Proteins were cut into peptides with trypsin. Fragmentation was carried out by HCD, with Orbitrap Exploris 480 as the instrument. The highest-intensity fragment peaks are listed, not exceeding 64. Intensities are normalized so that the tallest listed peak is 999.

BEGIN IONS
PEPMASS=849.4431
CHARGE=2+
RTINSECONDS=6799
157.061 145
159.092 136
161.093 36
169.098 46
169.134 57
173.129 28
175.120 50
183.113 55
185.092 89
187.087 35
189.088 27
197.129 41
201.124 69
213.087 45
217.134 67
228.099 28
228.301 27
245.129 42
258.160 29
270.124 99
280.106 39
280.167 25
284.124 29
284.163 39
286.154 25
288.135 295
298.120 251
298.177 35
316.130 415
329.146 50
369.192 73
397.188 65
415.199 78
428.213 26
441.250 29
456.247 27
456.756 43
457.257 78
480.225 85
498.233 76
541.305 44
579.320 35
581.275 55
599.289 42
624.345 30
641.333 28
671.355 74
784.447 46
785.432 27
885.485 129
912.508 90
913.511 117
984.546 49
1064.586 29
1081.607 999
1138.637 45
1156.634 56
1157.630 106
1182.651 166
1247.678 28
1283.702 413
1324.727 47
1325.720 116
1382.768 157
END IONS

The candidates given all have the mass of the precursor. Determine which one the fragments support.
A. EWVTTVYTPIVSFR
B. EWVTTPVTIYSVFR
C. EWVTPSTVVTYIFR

Chosen: B (EWVTTPVTIYSVFR). The matched b and y ions number 8 for A, 12 for B and 6 for C.

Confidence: fairly high
Explained peaks: Imm-W (159.09), PV-CO internal (169.13), VT-CO internal (173.13), y1 (175.12), VT-H2O internal (183.11), PV internal (197.13), VT internal (201.12), WV-CO internal (258.16), TPV-H2O internal (280.17), WV internal (286.15), a2 (288.14), b2-H2O (298.12), TPV internal (298.18), b2 (316.13), b3-H2O (397.19), b3 (415.20), b4-H2O (498.23), y9 2+ (541.31), b5-H2O (599.29), y5 (671.36), y6 (784.45), y7 (885.49), y8 (984.55), y9-NH3 (1064.59), y9 (1081.61), y10 (1182.65), y11 (1283.70), y12 (1382.77)